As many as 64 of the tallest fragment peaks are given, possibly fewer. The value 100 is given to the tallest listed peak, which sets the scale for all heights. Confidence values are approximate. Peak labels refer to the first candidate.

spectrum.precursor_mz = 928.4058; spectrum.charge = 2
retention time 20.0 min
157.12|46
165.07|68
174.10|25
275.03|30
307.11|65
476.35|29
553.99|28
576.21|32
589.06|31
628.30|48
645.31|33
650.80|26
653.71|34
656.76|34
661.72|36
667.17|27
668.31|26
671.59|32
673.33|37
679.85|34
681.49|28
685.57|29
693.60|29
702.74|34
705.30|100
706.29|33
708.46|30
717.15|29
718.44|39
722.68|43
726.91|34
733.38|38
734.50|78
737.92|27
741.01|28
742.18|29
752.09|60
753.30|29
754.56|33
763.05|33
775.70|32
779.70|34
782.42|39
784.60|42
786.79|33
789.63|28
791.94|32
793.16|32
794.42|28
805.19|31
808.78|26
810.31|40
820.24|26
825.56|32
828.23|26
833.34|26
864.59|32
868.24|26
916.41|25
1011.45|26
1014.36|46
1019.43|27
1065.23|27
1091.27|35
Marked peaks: {"307.11": "y2 +C(cam)K", "705.30": "y6", "734.50": "y12++", "275.03": "b2 +NC(cam)", "673.33": "b5 +NFH", "810.31": "b6 +H", "1014.36": "b8 +GF", "706.29": "y6 M+1"}
Sequence: NC(cam)NFHHGFHPTTVC(cam)K (98%)
Formula: C80H114N26O22S2
Theoretical neutral mass: 1854.8042 Da
Matched intensity: 19%
Bonds covered: 7 of 14
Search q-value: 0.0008
Protein: Mothers against decapentaplegic homolog 5 (SMAD5, Q99717)

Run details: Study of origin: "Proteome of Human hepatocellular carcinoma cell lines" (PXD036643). Species sampled: Homo sapiens. Proteomic profiling of nine commonly used hepatocellular carcinoma cell lines, with each cell line's digest fractionated by high-pH reversed-phase chromatography into six fractions and analysed by data-dependent LC-MS/MS. The aim is a proteome overview of the cell lines and a spectral library for DIA quantification. The runs here are the six fractions of one replicate of the HCCLM3 cell line. Recorded for this sample: run type: fraction series; strain: HCCLM3; material: cultured cells; health: hepatocellular carcinoma; medium: DMEM with 10% fetal bovine serum; extract: whole-cell lysate tryptic peptides, high-pH reversed-phase fractionated; fraction: 5. Proteins were subjected to digestion with trypsin. Mass spectrometer: Q Exactive HF. Fragmentation method: HCD. Fragment masses are of low resolution, good to about 0.5 m/z.